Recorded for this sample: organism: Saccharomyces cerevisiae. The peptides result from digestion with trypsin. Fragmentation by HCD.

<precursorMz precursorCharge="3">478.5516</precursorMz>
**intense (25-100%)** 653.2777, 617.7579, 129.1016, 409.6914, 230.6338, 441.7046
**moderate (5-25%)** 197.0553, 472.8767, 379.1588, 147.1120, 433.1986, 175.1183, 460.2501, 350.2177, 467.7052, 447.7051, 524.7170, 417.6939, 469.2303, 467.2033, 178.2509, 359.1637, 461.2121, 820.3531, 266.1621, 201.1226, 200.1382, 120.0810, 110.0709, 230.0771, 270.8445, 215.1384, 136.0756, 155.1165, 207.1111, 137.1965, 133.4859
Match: KAWDDNEDERR (prob. 0.99)
Calculated monoisotopic mass: 1432.6331 Da | Intensity explained: 44% | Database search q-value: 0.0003
Peak identities:
y1: 175.1183
b2: 200.1382
internal-DN: 230.0771
y3++: 230.6338
y6++: 409.6914
y7++: 467.2033
precursor-NH3+++: 472.8767
y8++: 524.7170
y9++: 617.7579
y10++: 653.2777